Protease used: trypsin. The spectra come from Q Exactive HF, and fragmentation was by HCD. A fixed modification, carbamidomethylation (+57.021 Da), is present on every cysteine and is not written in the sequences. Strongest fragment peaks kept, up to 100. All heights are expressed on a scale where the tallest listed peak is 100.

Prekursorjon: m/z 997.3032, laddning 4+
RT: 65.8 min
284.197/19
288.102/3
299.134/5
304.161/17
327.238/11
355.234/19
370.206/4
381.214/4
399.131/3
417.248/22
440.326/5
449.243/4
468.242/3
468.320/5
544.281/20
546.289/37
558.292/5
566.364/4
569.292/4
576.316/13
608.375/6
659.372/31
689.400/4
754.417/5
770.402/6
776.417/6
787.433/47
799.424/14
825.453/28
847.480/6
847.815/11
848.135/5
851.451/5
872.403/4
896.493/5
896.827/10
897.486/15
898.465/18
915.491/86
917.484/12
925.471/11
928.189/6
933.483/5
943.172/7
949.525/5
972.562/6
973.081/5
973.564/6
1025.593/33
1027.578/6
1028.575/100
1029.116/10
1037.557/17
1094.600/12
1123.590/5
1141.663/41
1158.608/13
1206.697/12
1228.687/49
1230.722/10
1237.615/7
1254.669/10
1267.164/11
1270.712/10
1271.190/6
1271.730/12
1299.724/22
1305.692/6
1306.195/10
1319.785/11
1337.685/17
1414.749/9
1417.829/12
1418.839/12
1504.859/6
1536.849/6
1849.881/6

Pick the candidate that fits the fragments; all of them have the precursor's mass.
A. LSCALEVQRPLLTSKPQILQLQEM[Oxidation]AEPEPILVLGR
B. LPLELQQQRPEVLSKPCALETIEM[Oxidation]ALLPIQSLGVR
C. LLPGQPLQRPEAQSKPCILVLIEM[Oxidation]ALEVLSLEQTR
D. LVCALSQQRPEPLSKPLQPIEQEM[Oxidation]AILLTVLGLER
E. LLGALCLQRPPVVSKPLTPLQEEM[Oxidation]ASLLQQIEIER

Choose E, LLGALCLQRPPVVSKPLTPLQEEM[Oxidation]ASLLQQIEIER. How many b and y ions match? 2 for A, 2 for B, 1 for C, 2 for D and 19 for E.

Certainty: near certain, 99%
Annotated peaks: b3 = 284.197, y2 = 304.161, a4 = 327.238, b4 = 355.234, int. LQQ = 370.206, y3 = 417.248, a5 = 440.326, y7-H2O++ = 449.243, int. PLQE = 468.242, b5 = 468.320, y4 = 546.289, int. PPVVSK = 608.375, y5 = 659.372, y6-NH3 = 770.402, y6 = 787.433, b23+++ = 847.480, b23+++ isotope = 847.815, b24+++ = 896.493, b24+++ isotope = 896.827, y7-H2O = 897.486, y7-NH3 = 898.465, y7 = 915.491, b9 = 1025.593, y8 = 1028.575, y9 = 1141.663, y10 = 1228.687, b23++ = 1270.712, y11 = 1299.724, b26-NH3++ = 1414.749, b13 = 1417.829, b13 isotope = 1418.839, b14 = 1504.859